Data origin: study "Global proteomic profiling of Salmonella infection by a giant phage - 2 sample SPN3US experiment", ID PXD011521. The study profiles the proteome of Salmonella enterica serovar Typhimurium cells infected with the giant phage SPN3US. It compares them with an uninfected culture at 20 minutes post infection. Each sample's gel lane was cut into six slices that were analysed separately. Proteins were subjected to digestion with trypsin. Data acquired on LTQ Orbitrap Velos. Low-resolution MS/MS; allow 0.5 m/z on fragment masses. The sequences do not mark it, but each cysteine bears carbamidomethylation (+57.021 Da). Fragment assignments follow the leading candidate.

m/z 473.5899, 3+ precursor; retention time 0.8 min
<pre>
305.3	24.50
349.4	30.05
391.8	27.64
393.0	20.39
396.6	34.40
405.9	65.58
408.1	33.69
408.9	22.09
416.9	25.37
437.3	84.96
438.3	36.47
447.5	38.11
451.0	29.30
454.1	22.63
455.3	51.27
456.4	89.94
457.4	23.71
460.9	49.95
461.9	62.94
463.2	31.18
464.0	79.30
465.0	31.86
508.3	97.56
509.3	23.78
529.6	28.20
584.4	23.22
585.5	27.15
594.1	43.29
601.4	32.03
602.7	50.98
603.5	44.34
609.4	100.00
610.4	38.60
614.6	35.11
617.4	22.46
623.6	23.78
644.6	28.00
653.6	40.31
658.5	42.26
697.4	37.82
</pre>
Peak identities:
609.4  y5
508.3  y4
456.4  b8(2+)
437.3  y3
405.9  b7(2+)
653.6  y11(2+)
610.4  y5 13C
697.4  b6
349.4  b6(2+)
644.6  y11-H2O(2+)
416.9  y7-H2O(2+)
305.3  y5(2+)
509.3  y4 13C
Shortlist: {"LTKPEQLTAFDR": "very high"}
Chemical formula: C63H103N17O20
Theoretical neutral mass: 1417.7565 Da
Error: -6.1 ppm
Cleavages seen: 5 of 11
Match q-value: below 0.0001
Observed mass: 1417.748 Da
Order not fixed by the main ion series: T2-Q6, F10-R12